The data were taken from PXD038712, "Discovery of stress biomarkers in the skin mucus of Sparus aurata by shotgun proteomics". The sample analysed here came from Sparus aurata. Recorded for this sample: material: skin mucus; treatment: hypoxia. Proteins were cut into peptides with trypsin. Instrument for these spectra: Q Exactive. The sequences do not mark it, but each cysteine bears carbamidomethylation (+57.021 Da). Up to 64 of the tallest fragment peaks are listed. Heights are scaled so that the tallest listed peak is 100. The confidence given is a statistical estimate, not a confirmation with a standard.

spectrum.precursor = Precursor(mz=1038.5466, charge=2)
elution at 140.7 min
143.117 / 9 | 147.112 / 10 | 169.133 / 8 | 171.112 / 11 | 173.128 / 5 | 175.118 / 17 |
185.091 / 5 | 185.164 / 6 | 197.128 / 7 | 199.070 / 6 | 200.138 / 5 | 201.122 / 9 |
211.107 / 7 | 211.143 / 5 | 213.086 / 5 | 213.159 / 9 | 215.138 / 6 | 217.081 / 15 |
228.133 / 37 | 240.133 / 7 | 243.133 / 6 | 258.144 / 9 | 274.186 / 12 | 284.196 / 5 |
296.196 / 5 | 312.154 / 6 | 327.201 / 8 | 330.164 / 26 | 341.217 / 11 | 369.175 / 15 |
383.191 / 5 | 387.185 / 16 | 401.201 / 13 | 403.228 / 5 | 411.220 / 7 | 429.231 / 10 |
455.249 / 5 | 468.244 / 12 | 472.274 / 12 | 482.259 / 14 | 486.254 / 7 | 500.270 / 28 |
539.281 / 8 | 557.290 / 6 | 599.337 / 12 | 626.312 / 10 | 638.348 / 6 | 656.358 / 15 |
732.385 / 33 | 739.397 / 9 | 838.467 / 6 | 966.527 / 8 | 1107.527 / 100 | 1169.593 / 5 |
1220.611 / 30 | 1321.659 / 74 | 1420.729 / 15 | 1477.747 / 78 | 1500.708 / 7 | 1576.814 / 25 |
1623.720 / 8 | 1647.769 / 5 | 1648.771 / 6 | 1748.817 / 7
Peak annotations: {"175.12": "y1 +R", "274.19": "y2 +V", "403.23": "y3 +E", "732.39": "y6 +SLE", "1107.53": "y9 +PYD", "1220.61": "y10 +L", "1321.66": "y11 +T", "1420.73": "y12 +V", "1477.75": "y13 +G", "1576.81": "y14 +V", "171.11": "b2 +AV", "258.14": "b3 +S", "387.19": "b4 +E", "500.27": "b5 +L", "599.34": "b6 +V", "656.36": "b7 +G", "240.13": "b3-18", "369.18": "b4-18", "482.26": "b5-18", "638.35": "b7-18", "838.47": "b9-18", "143.12": "a2", "472.27": "a5", "173.13": "int VT-28", "185.16": "int LV-28", "197.13": "int TL-18", "199.07": "int SE-18", "201.12": "int VT", "211.14": "int LP", "213.16": "int LV", "215.14": "int TL", "217.08": "int SE", "243.13": "int EL", "312.15": "int SEL-18", "330.16": "int SEL", "429.23": "int VSEL"}
Potential peptides:
1. AVSELVGVTLPYDSLEEVR (0.99)
Explained intensity: 74%; Cleavages seen: 13 of 18; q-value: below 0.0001; Source protein: NADH-ubiquinone oxidoreductase 75 kDa subunit, mitochondrial (NDUFS1, A0A671UI22); Species: Sparus aurata; Measured neutral mass: 2075.079 Da